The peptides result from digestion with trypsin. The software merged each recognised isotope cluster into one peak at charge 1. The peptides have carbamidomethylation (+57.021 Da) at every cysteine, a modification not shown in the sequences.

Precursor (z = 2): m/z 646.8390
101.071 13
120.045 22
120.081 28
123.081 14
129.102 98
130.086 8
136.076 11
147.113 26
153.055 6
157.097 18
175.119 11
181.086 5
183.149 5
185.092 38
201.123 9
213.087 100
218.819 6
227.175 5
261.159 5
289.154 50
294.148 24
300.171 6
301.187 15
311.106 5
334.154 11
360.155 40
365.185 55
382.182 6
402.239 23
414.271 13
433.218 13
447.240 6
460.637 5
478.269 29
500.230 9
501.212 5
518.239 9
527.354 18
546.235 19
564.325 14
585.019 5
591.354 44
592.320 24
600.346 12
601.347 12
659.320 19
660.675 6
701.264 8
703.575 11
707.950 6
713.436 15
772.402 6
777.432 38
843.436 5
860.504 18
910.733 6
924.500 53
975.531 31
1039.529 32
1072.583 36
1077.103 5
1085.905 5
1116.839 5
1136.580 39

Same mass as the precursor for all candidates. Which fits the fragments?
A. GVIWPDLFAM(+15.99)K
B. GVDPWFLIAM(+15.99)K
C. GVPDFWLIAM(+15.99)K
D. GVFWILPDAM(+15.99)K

GVPDFWLIAM(+15.99)K, candidate C.

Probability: 99%
Fragment assignments:
ion	m/z
y1	147.113
y2	294.148
y3	365.185
y4	478.269
y5	591.354
y6	777.432
y7	924.500
y8	1039.529
y9	1136.580
b2	157.097
y1-NH3	130.086
y3-CH4SO	301.187
y4-CH4SO	414.271
y5-CH4SO	527.354
y6-CH4SO	713.436
y7-CH4SO	860.504
y8-CH4SO	975.531
y9-CH4SO	1072.583
a2	129.102
internal PDF	360.155
internal FWL	447.240
internal PDFW	546.235
internal PDFWL	659.320
internal PDFWLI	772.402
imm F	120.081